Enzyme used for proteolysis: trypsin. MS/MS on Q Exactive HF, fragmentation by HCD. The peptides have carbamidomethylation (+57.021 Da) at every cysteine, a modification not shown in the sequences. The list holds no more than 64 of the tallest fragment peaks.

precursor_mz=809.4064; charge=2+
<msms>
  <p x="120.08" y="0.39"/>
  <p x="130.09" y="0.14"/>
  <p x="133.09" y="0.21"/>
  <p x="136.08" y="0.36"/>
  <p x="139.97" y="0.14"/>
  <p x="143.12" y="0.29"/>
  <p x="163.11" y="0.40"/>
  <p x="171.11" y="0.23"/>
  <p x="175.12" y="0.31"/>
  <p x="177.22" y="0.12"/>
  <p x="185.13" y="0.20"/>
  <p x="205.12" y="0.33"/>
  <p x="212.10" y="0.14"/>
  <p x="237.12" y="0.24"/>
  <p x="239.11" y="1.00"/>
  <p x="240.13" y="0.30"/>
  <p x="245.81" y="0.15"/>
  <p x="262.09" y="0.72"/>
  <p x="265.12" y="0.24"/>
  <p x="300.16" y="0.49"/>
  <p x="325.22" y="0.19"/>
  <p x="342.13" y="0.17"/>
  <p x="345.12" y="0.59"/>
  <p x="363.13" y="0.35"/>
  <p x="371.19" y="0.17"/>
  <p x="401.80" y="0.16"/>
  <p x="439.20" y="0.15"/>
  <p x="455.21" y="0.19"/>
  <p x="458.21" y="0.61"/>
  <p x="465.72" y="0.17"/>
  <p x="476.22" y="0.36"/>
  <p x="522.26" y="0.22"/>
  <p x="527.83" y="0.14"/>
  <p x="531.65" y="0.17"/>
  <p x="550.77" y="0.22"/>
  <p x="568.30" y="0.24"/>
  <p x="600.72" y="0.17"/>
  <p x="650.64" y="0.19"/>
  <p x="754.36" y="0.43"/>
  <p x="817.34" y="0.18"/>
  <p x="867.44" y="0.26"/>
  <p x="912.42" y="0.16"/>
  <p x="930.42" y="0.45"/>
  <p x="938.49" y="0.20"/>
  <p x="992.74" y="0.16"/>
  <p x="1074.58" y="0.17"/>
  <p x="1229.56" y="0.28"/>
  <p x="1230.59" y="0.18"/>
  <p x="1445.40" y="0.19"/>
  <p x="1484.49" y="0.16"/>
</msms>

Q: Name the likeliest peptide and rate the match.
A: NM(+15.99)TIPEDILGEIAVS - 99%

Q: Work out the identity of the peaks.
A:
205.12,y2
262.09,b2
363.13,b3
476.22,b4
817.34,b7
930.42,b8
1229.56,b11
345.12,b3-H2O
458.21,b4-H2O
300.16,internal LGE
342.13,internal PED
371.19,internal GEIA
455.21,internal IPED
568.30,internal PEDIL

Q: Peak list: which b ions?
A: b2, b3, b4, b7, b8 and b11.

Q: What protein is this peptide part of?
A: Dual specificity mitogen-activated protein kinase kinase 3 (MAP2K3, P46734), residues 158 to 172.

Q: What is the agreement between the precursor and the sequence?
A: The theoretical m/z is 809.4056, which gives an error of +0.9 ppm.

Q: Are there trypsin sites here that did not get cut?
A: Missed cleavages: none.